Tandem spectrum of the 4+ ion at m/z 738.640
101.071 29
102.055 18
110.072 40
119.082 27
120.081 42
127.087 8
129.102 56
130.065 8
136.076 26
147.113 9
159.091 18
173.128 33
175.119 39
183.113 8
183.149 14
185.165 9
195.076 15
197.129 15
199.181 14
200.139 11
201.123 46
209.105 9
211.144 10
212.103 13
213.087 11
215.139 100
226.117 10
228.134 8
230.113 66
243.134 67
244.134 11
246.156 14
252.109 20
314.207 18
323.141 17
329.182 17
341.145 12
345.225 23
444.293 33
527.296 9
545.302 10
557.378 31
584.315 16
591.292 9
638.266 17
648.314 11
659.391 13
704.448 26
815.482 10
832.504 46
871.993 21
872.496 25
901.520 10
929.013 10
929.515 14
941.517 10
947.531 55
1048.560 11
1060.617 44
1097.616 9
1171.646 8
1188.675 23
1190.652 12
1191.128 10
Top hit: LETQVWEAHNPLTDKQIDQFLVVAR isolated at M+1 [0.55]; LETQVWEAHN[+0.9840]PLTDKQIDQFLVVAR [0.20]; LETQ[+0.9840]VWEAHNPLTDKQIDQFLVVAR [0.10]
Source protein: Metastasis-associated protein MTA1 (MTA1, Q13330); Taxon: Homo sapiens; Neutral mass: 2950.531 Da (M+1 peak)
Peak labels for the first candidate:
| m/z | ion |
|---|---|
| 175.119 | y(1) +R |
| 246.156 | y(2) +A |
| 345.225 | y(3) +V |
| 444.293 | y(4) +V |
| 557.378 | y(5) +L |
| 704.448 | y(6) +F |
| 832.504 | y(7) +Q |
| 947.531 | y(8) +D |
| 1060.617 | y(9) +I |
| 1188.675 | y(10) +Q |
| 871.993 | y(15)^2+ |
| 929.013 | y(16)^2+ +N |
| 243.134 | b(2) +LE |
| 815.482 | y(7)-17 |
| 929.515 | y(8)-18 |
| 1171.646 | y(10)-17 |
| 215.139 | a(2) |
| 183.149 | int(PL-28) |
| 200.139 | int(QV-28) |
| 209.105 | int(AH) |
| 211.144 | int(PL) |
| 212.103 | int(NP) |
| 228.134 | int(QV) |
| 230.113 | int(TQ) |
| 252.109 | int(HN) |
| 329.182 | int(TQV) |
| 101.071 | imm(Q) |
| 102.055 | imm(E) |
| 110.072 | imm(H) |
| 120.081 | imm(F) |
| 159.091 | imm(W) |
| 872.496 | y(15)^2+ isotope |

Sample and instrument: Sampled organism(s): Homo sapiens. Sample details: material: peripheral blood mononuclear cells; treatment: untreated control; extract: nuclear proteins; method: Q Exactive LC-MS/MS. Protein digestion was performed with trypsin. Frag. method: HCD.